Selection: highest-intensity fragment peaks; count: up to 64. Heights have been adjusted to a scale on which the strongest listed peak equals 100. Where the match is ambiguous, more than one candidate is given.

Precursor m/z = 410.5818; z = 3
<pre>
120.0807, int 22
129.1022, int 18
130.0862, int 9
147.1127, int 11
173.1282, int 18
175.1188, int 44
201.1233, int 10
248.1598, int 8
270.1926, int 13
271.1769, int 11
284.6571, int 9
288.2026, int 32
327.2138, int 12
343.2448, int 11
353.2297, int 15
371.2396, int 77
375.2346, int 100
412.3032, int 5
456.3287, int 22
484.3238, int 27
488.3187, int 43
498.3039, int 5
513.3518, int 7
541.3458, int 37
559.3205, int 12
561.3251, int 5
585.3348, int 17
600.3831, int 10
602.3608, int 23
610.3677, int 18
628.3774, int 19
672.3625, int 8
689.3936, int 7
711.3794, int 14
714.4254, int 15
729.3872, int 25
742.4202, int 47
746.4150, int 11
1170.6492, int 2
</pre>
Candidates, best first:
#1 RLTIGSNLSIR [confident, 99%]
Modified residues: none; Molecular formula: C52H96N18O16; Precursor error: -1.3 ppm; Explained intensity: 83%; Bond coverage: 9 of 10; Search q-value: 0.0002; From protein: X-ray repair cross-complementing protein 5 (XRCC5, P13010); Residues: 250-260; Taxon: Homo sapiens; Observed mass: 1228.724 Da; Order not fixed by the main ion series: R1-L2
Fragment annotation:
internal LS-CO	173.1282
y1	175.1188
internal LS	201.1233
b2	270.1926
b5 2+	271.1769
y2	288.2026
a3	343.2448
b3-H2O	353.2297
b3	371.2396
y3	375.2346
a4	456.3287
b4	484.3238
y4	488.3187
a5	513.3518
b5	541.3458
y5-NH3	585.3348
a6	600.3831
y5	602.3608
b6-H2O	610.3677
b6	628.3774
y6-NH3	672.3625
y6	689.3936
a7	714.4254
y7-NH3	729.3872
b7	742.4202
y7	746.4150

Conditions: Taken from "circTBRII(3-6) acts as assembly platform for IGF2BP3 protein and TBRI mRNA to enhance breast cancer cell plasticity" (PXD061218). Biological source: Homo sapiens. Conditions of this sample: strain: MDA-MB-231; material: cell lysate; extract: RNA pull-down with biotinylated antisense probe, on-bead tryptic digest. The proteins had been digested by trypsin. Mass spectrometer: Orbitrap Exploris 480. Fragmentation method: HCD.